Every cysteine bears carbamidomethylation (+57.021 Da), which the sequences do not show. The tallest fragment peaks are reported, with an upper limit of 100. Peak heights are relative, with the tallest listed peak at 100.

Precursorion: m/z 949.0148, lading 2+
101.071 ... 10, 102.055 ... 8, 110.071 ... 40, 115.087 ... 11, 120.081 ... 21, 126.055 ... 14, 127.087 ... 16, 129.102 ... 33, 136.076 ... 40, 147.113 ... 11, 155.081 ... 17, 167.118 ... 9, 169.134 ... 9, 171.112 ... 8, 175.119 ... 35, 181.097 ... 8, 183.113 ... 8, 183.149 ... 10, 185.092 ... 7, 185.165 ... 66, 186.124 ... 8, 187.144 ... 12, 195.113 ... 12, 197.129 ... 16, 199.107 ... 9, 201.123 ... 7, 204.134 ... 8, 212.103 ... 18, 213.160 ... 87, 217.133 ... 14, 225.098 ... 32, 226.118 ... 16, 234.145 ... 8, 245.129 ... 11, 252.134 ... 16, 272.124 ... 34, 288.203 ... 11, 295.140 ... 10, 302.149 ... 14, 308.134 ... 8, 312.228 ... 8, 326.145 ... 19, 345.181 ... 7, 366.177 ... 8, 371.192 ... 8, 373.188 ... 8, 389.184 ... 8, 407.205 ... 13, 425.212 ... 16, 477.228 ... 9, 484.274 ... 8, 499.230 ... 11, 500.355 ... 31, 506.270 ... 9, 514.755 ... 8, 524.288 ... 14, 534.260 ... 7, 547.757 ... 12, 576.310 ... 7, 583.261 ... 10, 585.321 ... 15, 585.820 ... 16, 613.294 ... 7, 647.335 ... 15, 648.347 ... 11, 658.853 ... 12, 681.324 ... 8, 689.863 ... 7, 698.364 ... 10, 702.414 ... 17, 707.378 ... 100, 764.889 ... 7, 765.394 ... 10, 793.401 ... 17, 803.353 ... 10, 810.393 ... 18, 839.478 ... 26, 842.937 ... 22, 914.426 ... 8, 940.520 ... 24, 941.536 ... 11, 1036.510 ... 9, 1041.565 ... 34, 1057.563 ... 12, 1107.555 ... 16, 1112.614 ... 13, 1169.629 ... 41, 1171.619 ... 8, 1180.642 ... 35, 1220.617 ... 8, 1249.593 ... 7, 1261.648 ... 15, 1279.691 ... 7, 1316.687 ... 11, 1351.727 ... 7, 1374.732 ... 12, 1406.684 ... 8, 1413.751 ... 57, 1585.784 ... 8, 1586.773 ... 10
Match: LVVGDPFGATTHSDLVLR [99%]
PTMs: none | Chemical formula: C85H137N23O26 | Calculated mass: 1896.0105 Da | Error: +2.4 ppm | Protein: Diphthine methyl ester synthase (DPH5, Q9H2P9) | Location: 80-97 | Species: Homo sapiens | Neutral mass: 1896.015 Da | Residues the ladder does not order: L1-V2, S13-D14, L15-V16
Identified fragments:
110.071: immonium H
120.081: immonium F
175.119: y1
185.165: a2
213.160: b2
217.133: internal-PF-CO
225.098: internal-HS
245.129: internal-PF
272.124: internal-VGD
288.203: y2
302.149: internal-PFG
308.134: internal-THS-H2O
312.228: b3
326.145: internal-THS
371.192: internal-VVGD
373.188: internal-PFGA
484.274: b5
500.355: y4
576.310: y11-H2O++
585.321: y11++
585.820: y11++ isotope
658.853: y12++
698.364: y13-H2O++
702.414: y6
707.378: y13++
764.889: y14++
765.394: y14++ isotope
793.401: y15++
839.478: y7
842.937: y16++
940.520: y8
1041.565: y9
1112.614: y10
1169.629: y11
1316.687: y12
1413.751: y13
1585.784: y15

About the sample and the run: The sample under study is from Homo sapiens. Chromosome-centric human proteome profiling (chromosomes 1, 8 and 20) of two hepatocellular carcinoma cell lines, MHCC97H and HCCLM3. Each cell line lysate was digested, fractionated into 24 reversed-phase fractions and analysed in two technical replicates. Sample details: run type: fraction series; strain: MHCC97H; material: cells; health: hepatocellular carcinoma; method: Q Exactive, data-dependent LC-MS/MS. Spectra were acquired by HCD fragmentation.